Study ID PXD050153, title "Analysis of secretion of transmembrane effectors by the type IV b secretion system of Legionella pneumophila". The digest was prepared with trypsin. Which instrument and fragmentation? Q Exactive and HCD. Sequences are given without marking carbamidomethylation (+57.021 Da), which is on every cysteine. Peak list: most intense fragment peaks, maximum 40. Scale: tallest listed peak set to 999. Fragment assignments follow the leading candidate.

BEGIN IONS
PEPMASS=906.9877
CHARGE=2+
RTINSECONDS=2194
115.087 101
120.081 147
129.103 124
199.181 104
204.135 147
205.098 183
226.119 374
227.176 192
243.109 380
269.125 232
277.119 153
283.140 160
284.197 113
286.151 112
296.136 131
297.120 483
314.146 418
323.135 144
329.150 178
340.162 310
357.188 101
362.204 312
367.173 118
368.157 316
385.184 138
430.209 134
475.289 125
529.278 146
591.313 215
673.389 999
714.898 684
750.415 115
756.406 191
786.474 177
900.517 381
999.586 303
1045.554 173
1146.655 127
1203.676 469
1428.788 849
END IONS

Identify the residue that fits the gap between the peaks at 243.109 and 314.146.
It works out to 71.037, which fits alanine (A) (residue mass 71.037).

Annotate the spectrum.
204.135 y2 +GK
362.204 y4 +GT
475.289 y5 +L
673.389 y7 +PT
786.474 y8 +L
900.517 y9 +N
999.586 y10 +V
1146.655 y11 +F
1203.676 y12 +G
1428.788 y14 +PQ
714.898 y14^2
750.415 y15^2 +A
243.109 b3 +ANG
314.146 b4 +A
385.184 b5 +A
129.103 y1-H2O
296.136 b4-H2O
297.120 b4-NH3
367.173 b5-H2O
368.157 b5-NH3
286.151 a4
357.188 a5
205.098 int(GF)
226.119 int(PQ)
283.140 int(PQG)
430.209 int(PQGF)
529.278 int(PQGFV)
120.081 F immonium

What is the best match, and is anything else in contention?
1. ANGAAPQGFVNLPTLGTGK - 98%

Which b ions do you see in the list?
b3, b4 and b5.

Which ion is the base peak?
The signal at m/z 673.389 is annotated y7: the last 7 residues (PTLGTGK), charge 1+.